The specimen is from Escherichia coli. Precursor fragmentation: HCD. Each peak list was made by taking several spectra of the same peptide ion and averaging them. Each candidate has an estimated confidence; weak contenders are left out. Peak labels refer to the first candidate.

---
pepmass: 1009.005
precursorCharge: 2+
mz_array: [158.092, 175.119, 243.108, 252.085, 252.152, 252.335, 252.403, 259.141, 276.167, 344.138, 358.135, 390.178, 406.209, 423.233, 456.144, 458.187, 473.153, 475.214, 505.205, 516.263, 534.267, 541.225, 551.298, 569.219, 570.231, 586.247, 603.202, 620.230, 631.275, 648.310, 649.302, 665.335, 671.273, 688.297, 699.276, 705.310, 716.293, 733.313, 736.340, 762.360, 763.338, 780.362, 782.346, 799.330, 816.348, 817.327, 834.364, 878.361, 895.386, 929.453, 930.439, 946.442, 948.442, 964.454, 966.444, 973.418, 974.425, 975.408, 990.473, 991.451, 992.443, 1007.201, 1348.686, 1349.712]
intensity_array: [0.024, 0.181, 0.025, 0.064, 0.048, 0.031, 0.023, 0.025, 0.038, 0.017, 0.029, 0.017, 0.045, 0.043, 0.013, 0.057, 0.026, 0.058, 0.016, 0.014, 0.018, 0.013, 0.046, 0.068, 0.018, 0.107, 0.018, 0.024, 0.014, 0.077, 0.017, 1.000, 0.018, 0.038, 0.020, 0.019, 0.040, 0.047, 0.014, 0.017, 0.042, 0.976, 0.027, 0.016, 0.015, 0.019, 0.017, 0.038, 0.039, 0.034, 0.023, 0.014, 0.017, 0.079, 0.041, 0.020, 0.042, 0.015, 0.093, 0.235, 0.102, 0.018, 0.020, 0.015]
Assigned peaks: [(175.12, "y1"), (276.17, "y2"), (423.23, "y3"), (551.30, "y4"), (665.34, "y5"), (780.36, "y6"), (895.39, "y7"), (1348.69, "y11"), (541.23, "b4"), (158.09, "y1-NH3"), (259.14, "y2-NH3"), (406.21, "y3-NH3"), (534.27, "y4-NH3"), (648.31, "y5-NH3"), (762.36, "y6-H2O"), (763.34, "y6-NH3"), (878.36, "y7-NH3"), (990.47, "y8-H2O"), (991.45, "y8-NH3"), (243.11, "internal NQ"), (358.14, "internal DNQ"), (390.18, "internal NQF"), (458.19, "internal LDDN"), (505.21, "internal DNQF"), (992.44, "y8-NH3 M+1"), (1349.71, "y11 M+1")]
Candidate sequences:
#1 YVDYKINLLDDNQFTR [high]
Mods: none | Chemical formula: C91H137N23O29 | Cleavages seen: 9 of 15 | Protein match: Outer membrane porin C (ompC, P06996) | Residues: 334-349 | Taxon: Escherichia coli | Order not shown by the fragments: Y1-Y4, I6-L9